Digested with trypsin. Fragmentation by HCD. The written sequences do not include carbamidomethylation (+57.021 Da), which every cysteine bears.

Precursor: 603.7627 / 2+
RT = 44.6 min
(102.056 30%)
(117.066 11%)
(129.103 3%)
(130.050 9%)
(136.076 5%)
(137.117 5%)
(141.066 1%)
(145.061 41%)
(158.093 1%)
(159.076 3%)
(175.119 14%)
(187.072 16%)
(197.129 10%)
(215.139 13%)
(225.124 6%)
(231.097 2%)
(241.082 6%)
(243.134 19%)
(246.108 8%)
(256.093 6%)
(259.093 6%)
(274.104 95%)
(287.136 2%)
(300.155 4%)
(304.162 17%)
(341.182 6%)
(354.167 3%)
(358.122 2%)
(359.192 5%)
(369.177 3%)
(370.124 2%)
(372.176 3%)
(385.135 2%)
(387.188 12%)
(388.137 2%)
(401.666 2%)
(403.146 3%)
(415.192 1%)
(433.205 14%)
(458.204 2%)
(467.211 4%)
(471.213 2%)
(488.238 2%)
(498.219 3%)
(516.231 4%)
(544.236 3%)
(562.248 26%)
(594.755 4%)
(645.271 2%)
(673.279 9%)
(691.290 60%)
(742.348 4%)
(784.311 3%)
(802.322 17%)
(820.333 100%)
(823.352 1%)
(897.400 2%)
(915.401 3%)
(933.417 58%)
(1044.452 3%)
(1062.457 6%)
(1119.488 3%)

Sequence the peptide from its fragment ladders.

The precursor at m/z 603.7627 with charge 2+ has a neutral mass of 1205.511 Da.

y series, reading in from the C-terminus, initial value water plus a proton (19.018):
y1 175.119: +156.101 = R
y2 304.162: +129.043 = E
y3 433.205: +129.043 = E
y4 562.248: +129.043 = E
y5 691.290: +129.042 = possibly E
y6 820.333: +129.043 = E
y7 933.417: +113.084 = L/I
y8 1062.457: +129.040 = E
y9 1119.488: +57.031 = G
Taking the last y ion from MH+ leaves 87.03 = S

b ions read from the N-terminal end; the starting point is a proton (1.007):
b2 145.061: +144.054 = a gap that may be G + S (this step gives no order)
b3 274.104: +129.043 = E
b4 387.188: +113.084 = L/I
b5 516.231: +129.043 = E
b6 645.271: +129.040 = possibly E

These steps get as far as SGELE[gap 129.040]EEER, leaving the gaps open. Each L may be isoleucine.

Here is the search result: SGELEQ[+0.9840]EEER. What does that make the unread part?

- Q[+0.9840]: calculated 129.043, observed 129.040
The whole peptide comes to 1205.505 Da, against 1205.511 measured.

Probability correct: 0.99
Explained peaks:
ion	m/z
y6	820.333
b3	274.104
y5	691.290
y7	933.417
b2	145.061
imm. E	102.056
y4	562.248
int EL	243.134
y2	304.162
y6-18	802.322
int GE	187.072
y1	175.119
y3	433.205
int EL-28	215.139
b4	387.188
a2	117.066
y5-18	673.279
a3	246.108
b3-18	256.093
int EQ[+0.9840]	259.093
int EQ[+0.9840]-18	241.082
y8	1062.457
int EL-18	225.124
a4	359.192
precursor-18^2	594.755
y7^2	467.211
int GEL	300.155
b5	516.231
y4-18	544.236
b4-18	369.177
y9	1119.488
b5-18	498.219
int GE-28	159.076
int ELE	372.176
int ELE-18	354.167
y7-18	915.401
y8-18	1044.452
y7-18^2	458.204
a5	488.238
int EQ[+0.9840]-28	231.097
y6-18^2	401.666
int EQ[+0.9840]E-18	370.124
y2-17	287.136
b6	645.271
int EQ[+0.9840]E	388.137
y1-17	158.093
y3-18	415.192